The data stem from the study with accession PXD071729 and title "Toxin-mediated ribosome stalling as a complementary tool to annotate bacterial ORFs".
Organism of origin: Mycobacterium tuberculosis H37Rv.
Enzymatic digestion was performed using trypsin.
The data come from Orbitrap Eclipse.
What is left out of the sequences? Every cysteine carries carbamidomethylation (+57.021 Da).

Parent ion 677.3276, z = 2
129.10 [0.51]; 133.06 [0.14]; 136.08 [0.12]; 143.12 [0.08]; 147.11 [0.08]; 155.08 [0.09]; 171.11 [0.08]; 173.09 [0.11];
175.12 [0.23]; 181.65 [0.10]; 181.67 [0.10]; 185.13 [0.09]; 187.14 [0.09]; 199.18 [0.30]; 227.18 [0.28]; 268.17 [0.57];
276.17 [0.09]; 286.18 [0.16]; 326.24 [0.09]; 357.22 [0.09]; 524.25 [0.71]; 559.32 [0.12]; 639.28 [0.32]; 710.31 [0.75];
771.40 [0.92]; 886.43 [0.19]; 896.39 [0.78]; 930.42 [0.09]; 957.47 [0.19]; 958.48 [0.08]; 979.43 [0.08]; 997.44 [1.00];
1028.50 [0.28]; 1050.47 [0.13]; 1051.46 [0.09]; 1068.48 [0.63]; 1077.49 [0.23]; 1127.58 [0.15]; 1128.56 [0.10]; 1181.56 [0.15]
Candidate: ATLATWADGYER (confidence 0.99)
Mods: none
Formula: C60H88N16O20
Precursor error: +3.4 ppm
Matched intensity: 57%
Observed mass: 1352.641 Da
Residues whose order the peaks leave open: A1-T2, G9-E11
Marked peaks:
mz,ion
136.08,imm. Y
155.08,b2-H2O
173.09,b2
175.12,y1
185.13,int LA
268.17,b3-H2O
286.18,b3
357.22,b4
524.25,y4
639.28,y5
710.31,y6
896.39,y7
979.43,y8-H2O
997.44,y8
1051.46,y9-NH3
1068.48,y9
1181.56,y10
Looks chimeric with: LLVAADPDAELAR (2+), giving b2 227.18, b3 326.24, y5 559.32, y7 771.40, y8 886.43, y9 957.47, y10 1028.50, y11 1127.58